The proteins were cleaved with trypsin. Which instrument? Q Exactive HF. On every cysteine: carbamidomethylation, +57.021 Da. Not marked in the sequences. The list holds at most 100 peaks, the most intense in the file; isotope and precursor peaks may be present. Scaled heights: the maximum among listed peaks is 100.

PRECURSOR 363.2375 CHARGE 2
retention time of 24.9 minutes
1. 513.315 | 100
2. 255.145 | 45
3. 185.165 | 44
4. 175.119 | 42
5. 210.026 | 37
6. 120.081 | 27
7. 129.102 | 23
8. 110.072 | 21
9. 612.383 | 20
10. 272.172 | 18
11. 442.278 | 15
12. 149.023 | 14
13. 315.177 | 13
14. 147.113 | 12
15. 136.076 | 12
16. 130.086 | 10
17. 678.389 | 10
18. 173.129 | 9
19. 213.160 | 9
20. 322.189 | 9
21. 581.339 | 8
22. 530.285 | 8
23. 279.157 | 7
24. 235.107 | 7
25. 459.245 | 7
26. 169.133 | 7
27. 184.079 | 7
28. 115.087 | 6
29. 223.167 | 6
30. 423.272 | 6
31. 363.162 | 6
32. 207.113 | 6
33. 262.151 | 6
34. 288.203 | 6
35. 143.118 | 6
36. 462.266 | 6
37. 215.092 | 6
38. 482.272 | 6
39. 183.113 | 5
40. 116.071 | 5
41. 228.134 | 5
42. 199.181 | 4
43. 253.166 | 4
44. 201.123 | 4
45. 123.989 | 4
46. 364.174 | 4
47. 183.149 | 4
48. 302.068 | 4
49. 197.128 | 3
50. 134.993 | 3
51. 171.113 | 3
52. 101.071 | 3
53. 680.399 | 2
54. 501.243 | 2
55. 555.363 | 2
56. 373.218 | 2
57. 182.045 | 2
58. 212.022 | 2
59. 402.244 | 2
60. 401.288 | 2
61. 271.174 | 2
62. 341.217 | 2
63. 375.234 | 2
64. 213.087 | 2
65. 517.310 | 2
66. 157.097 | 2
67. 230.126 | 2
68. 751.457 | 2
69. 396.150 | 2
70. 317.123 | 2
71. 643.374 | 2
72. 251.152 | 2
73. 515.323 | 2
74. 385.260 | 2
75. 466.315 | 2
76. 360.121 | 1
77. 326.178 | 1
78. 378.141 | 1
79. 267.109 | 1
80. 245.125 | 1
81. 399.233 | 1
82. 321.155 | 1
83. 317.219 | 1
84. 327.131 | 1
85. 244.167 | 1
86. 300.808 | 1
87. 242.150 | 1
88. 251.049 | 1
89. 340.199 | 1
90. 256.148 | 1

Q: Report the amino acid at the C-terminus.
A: Residue: arginine (R).

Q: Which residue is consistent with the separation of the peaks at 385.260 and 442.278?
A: The spacing comes out at 57.018. That corresponds to glycine (G), residue mass 57.021.

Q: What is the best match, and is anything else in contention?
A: IVAGIPR
Posterior probability: 98%

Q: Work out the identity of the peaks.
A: int(VA-28) = 143.118, int(VA) = 171.113, y1 = 175.119, a2 = 185.165, b2 = 213.160, int(VAG) = 228.134, int(AGI) = 242.150, y2-17 = 255.145, y2-17 iso1 = 256.148, y2 = 272.172, b4 = 341.217, y3 = 385.260, y4 = 442.278, y5 = 513.315, y6 = 612.383

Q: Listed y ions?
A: y1, y2, y3, y4, y5 and y6.

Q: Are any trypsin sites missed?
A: None were missed.

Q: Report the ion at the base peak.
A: m/z 513.315 is labelled y5, which refers to the last 5 residues (AGIPR), charge 1+.